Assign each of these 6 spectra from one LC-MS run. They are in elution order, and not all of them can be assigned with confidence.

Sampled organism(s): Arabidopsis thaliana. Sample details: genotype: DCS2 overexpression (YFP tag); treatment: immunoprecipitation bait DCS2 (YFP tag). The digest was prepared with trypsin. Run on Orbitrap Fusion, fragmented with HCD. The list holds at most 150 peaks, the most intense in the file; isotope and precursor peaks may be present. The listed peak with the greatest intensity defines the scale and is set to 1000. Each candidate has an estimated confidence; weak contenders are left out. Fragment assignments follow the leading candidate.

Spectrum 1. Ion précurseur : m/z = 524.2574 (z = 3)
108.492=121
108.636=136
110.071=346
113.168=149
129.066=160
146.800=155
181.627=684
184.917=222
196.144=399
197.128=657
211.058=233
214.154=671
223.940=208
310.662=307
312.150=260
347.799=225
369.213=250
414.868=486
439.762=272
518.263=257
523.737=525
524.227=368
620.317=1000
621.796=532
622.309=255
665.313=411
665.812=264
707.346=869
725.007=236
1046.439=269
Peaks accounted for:
| m/z | ion |
|---|---|
| 620.317 | y5 |
| 310.662 | y5²⁺ |
| 707.346 | y6 +S |
| 621.796 | y11²⁺ |
| 414.868 | y11³⁺ |
| 665.313 | y12²⁺ +S |
| 214.154 | a2 |
| 197.128 | PV internal |
| 110.071 | immonium H |
| 665.812 | y12²⁺ isotope |
Leading candidate: QISPVDSHSPYGQR
Estimated confidence: 90%
Alternatives: -
Formula: C67H103N21O23
Precursor mass error: -2.0 ppm
Observed mass: 1569.750 Da
Order not fixed by the main ion series: Q1-I2, P4-H8, P10-R14

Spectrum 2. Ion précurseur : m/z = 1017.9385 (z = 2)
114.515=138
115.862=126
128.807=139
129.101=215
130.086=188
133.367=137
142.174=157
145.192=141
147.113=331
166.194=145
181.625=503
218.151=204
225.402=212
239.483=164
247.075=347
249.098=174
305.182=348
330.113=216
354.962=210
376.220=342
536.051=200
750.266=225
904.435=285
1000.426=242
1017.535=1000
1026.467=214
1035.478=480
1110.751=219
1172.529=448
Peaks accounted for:
| m/z | ion |
|---|---|
| 147.113 | y1 +K |
| 218.151 | y2 +A |
| 305.182 | y3 +S |
| 376.220 | y4 +A |
| 904.435 | y10 |
| 1035.478 | y11 +M |
| 1172.529 | y12 +H |
| 247.075 | b2 +MD |
| 750.266 | b7 |
| 129.101 | y1-H2O |
| 130.086 | y1-NH3 |
| 330.113 | b3-H2O |
Leading candidate: MDTEGSEIHMGDLGGEASAK
Estimated confidence: 90%
Alternatives: -
Formula: C81H131N23O34S2
Precursor mass error: -2.2 ppm
Observed mass: 2033.862 Da
Order not fixed by the main ion series: M1-D2, T3-E7, G11-E16

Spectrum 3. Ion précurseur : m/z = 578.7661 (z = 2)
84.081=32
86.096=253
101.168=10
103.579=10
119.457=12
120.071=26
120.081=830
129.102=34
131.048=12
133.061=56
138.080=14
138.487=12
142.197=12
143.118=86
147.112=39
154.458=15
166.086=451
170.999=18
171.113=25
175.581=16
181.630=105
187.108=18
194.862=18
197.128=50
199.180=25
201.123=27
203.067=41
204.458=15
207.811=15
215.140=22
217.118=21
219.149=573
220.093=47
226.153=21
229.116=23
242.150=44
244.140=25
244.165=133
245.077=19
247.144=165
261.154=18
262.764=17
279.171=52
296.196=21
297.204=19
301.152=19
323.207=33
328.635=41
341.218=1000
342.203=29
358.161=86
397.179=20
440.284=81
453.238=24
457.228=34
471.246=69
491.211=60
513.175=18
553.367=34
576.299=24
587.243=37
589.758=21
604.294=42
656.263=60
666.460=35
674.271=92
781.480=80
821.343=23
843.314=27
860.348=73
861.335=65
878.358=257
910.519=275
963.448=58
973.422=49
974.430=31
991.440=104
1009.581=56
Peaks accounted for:
| m/z | ion |
|---|---|
| 166.086 | y1 +F |
| 279.171 | y2 +L |
| 587.243 | b6 |
| 674.271 | b7 +S |
| 821.343 | b8 +F |
| 878.358 | b9 +G |
| 991.440 | b10 +L |
| 656.263 | b7-H2O |
| 328.635 | b7-H2O²⁺ |
| 860.348 | b9-H2O |
| 861.335 | b9-NH3 |
| 973.422 | b10-H2O |
| 963.448 | a10 |
| 84.081 | immonium K-NH3 |
| 86.096 | immonium L/I |
| 120.081 | immonium F |
| 974.430 | b10-H2O isotope |
Leading candidate: KDDGNGSFGLF
Estimated confidence: 99%
Alternatives: -
Formula: C51H73N13O18
Precursor mass error: -1.7 ppm
Observed mass: 1155.518 Da
Order not fixed by the main ion series: K1-G6

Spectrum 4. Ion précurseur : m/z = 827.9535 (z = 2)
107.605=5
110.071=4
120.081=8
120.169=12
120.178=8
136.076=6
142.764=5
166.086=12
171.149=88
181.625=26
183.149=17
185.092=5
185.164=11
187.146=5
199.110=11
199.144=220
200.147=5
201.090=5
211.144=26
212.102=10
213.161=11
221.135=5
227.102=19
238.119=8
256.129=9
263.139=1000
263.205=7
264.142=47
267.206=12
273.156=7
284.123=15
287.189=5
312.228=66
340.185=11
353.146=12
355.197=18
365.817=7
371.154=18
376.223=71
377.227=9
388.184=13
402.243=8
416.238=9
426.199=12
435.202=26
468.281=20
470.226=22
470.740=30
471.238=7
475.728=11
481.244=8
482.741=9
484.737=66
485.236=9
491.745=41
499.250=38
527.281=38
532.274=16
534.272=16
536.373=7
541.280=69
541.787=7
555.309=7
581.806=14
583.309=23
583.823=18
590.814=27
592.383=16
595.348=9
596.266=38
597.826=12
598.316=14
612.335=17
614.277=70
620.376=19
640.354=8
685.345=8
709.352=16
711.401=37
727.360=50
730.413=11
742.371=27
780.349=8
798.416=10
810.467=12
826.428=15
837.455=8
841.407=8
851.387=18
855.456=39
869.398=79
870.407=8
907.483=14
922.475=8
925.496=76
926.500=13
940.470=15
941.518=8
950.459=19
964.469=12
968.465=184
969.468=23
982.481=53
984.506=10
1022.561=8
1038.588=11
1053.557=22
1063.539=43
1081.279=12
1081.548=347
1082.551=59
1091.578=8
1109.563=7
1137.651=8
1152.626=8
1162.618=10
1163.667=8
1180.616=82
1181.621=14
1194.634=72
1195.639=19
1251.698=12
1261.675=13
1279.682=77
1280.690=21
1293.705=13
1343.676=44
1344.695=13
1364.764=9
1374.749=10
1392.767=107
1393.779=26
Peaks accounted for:
| m/z | ion |
|---|---|
| 166.086 | y1 +F |
| 263.139 | y2 +P |
| 376.223 | y3 +L |
| 730.413 | y7 |
| 1343.676 | y13 |
| 199.144 | b2 +VV |
| 312.228 | b3 +L |
| 595.348 | b6 +PEG |
| 810.467 | b8 +SK |
| 925.496 | b9 +D |
| 1022.561 | b10 +P |
| 1180.616 | b12 +SA |
| 590.814 | b12²⁺ |
| 1279.682 | b13 +V |
| 640.354 | b13²⁺ |
| 1392.767 | b14 +L |
| 907.483 | b9-H2O |
| 1091.578 | b11-H2O |
| 1162.618 | b12-H2O |
| 581.806 | b12-H2O²⁺ |
| 1261.675 | b13-H2O |
| 1374.749 | b14-H2O |
| 171.149 | a2 |
| 1152.626 | a12 |
| 1251.698 | a13 |
| 183.149 | LP-CO internal |
| 185.092 | PS internal |
| 185.164 | VL-CO internal |
| 211.144 | LP internal |
| 213.161 | VL internal |
| 227.102 | PE internal |
| 238.119 | PSA-H2O internal |
| 256.129 | PSA internal |
| 273.156 | GSK internal |
| 284.123 | PEG internal |
| 340.185 | LPE internal |
| 355.197 | PSAV internal |
| 371.154 | PEGS internal |
| 388.184 | GSKD internal |
| 468.281 | PSAVL internal |
| 499.250 | PEGSK internal |
| 614.277 | PEGSKD internal |
| 120.081 | immonium F |
| 200.147 | b2 isotope |
| 264.142 | y2 isotope |
| 377.227 | y3 isotope |
| 926.500 | b9 isotope |
| 1181.621 | b12 isotope |
| 1280.690 | b13 isotope |
| 1393.779 | b14 isotope |
Leading candidate: VVLPEGSKDPSAVLPF
Estimated confidence: 99%
Alternatives: -
Formula: C77H123N17O23
Precursor mass error: -3.2 ppm
Observed mass: 1653.892 Da
Order not fixed by the main ion series: P4-G6, S7-K8, S11-A12

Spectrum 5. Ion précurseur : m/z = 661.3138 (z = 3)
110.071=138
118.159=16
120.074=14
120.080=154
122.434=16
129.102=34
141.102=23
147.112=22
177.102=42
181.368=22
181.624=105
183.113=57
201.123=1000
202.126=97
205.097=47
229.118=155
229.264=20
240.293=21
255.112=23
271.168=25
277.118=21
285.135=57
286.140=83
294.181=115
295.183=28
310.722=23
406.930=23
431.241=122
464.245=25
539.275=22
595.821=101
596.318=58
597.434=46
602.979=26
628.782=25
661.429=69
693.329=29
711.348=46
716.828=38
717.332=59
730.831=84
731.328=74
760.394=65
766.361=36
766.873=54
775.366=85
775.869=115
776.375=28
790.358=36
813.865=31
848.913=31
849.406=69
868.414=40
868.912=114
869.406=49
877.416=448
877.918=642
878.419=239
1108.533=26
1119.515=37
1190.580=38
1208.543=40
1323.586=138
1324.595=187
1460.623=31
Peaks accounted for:
| m/z | ion |
|---|---|
| 147.112 | y1 +K |
| 294.181 | y2 +F |
| 431.241 | y3 +H |
| 693.329 | y5 +FD |
| 539.275 | y8²⁺ +REV |
| 595.821 | y9²⁺ +I |
| 775.366 | y12²⁺ +EDD |
| 848.913 | y13²⁺ +F |
| 877.416 | y14²⁺ +G |
| 229.118 | b2 +DL |
| 286.140 | b3 +G |
| 129.102 | y1-H2O |
| 766.361 | y12-H2O²⁺ |
| 868.414 | y14-H2O²⁺ |
| 868.912 | y14-NH3²⁺ |
| 201.123 | a2 |
| 177.102 | GF-CO internal |
| 205.097 | GF internal |
| 277.118 | FE internal |
| 285.135 | HF internal |
| 110.071 | immonium H |
| 120.080 | immonium F |
| 202.126 | a2 isotope |
| 295.183 | y2 isotope |
| 596.318 | y9²⁺ isotope |
| 775.869 | y12²⁺ isotope |
| 776.375 | y12²⁺ 2nd isotope |
| 869.406 | y14-NH3²⁺ isotope |
| 877.918 | y14²⁺ isotope |
| 878.419 | y14²⁺ 2nd isotope |
Leading candidate: DLGFEDDIREVFDHFK
Estimated confidence: 99%
Alternatives: -
Formula: C90H128N22O29
Precursor mass error: -1.1 ppm
Species: Arabidopsis thaliana
Observed mass: 1980.920 Da
Order not fixed by the main ion series: D1-L2, E5-D7, R9-V11, F12-D13

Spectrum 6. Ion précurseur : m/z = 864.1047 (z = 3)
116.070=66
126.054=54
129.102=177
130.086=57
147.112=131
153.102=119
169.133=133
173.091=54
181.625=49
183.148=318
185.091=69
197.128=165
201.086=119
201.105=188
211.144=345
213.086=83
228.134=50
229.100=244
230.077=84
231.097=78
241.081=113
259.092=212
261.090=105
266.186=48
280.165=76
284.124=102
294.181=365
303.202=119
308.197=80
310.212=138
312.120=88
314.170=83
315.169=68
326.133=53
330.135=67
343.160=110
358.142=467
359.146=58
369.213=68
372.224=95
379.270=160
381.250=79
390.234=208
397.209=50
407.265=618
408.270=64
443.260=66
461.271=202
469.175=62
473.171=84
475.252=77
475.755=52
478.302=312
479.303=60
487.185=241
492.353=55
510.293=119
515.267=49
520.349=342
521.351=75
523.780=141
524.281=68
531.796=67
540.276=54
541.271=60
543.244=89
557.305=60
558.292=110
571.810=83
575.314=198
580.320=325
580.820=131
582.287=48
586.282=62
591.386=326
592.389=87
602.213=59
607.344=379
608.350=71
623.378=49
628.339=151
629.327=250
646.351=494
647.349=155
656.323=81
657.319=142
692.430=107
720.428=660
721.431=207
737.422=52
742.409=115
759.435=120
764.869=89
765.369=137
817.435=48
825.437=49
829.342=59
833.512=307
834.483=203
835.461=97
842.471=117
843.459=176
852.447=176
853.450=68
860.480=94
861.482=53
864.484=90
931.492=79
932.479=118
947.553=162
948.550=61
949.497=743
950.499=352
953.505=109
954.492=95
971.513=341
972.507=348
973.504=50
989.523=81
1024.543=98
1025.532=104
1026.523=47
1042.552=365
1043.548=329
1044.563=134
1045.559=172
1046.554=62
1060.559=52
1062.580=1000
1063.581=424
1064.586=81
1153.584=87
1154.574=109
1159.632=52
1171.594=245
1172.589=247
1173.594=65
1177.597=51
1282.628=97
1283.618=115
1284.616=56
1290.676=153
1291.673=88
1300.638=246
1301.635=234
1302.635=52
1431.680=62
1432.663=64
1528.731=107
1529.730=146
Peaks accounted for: none made
Leading candidate: unknown
Observed mass: 2589.292 Da